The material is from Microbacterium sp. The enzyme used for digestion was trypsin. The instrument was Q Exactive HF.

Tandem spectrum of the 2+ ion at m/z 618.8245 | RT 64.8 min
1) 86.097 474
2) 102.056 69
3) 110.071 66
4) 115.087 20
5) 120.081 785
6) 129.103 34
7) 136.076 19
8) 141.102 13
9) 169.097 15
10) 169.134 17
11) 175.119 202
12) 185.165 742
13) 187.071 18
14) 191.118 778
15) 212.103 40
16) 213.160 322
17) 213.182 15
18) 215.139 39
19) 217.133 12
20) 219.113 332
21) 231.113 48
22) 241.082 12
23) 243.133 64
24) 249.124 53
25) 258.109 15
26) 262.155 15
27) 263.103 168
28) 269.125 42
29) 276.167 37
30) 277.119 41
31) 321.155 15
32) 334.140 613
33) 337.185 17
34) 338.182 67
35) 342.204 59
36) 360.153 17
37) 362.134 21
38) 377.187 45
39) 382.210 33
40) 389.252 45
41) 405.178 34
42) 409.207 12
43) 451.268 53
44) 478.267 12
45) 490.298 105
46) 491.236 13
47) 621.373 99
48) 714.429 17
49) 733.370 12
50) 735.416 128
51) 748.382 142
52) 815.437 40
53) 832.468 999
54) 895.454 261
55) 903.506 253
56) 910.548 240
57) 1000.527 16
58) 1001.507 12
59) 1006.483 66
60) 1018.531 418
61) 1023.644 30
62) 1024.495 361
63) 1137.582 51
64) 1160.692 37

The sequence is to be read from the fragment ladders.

A neutral mass of 1235.634 Da follows from the precursor at m/z 618.8245 with charge 2+.

The y ions, taken from the C-terminus, build up from water plus a proton (19.018):
y1 175.119: +156.101 = R
y2 338.182: +163.063 = Y
y3 451.268: +113.086 = L/I
y5 621.373: +170.105 = a mass that would fit A + V, or G + L/I
y6 735.416: +114.043 = N
y7 832.468: +97.052 = P
y8 903.506: +71.038 = A
y9 1018.531: +115.025 = D
Final y -> MH+: 218.11 = a mass that would fit A + F

Reading from the N-terminal end, the b series starts at a proton (1.007):
b2 219.113: +218.106 = a mass that would fit A + F
b3 334.140: +115.027 = D
b4 405.178: +71.038 = A

That gives [218.106]DAPN[170.105]LYR; these steps do not settle the rest. Any L could be I.

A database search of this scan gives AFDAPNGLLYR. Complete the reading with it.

- AF: calculated 218.106, observed 218.106
- GL: calculated 170.106, observed 170.105
Its calculated mass is 1235.630 Da, and the precursor gives 1235.634.

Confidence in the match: 0.99
Peak annotations:
86.097: imm(L/I)
120.081: imm(F)
136.076: imm(Y)
141.102: internal AP-CO
169.097: internal AP
175.119: y1
187.071: internal DA
191.118: a2
212.103: internal PN
219.113: b2
263.103: internal FD
269.125: internal PNG
321.155: y2-NH3
334.140: b3
338.182: y2
382.210: internal PNGL
405.178: b4
451.268: y3
621.373: y5
735.416: y6
815.437: y7-NH3
832.468: y7
903.506: y8
1000.527: y9-H2O
1001.507: y9-NH3
1018.531: y9
Likely co-fragmented peptide: VLEFEETLTR [z=2] - b2 213.160, y2 276.167, b3 342.204, y3 389.252, y4 490.298, y6 748.382, y7 895.454, y8 1024.495, y9 1137.582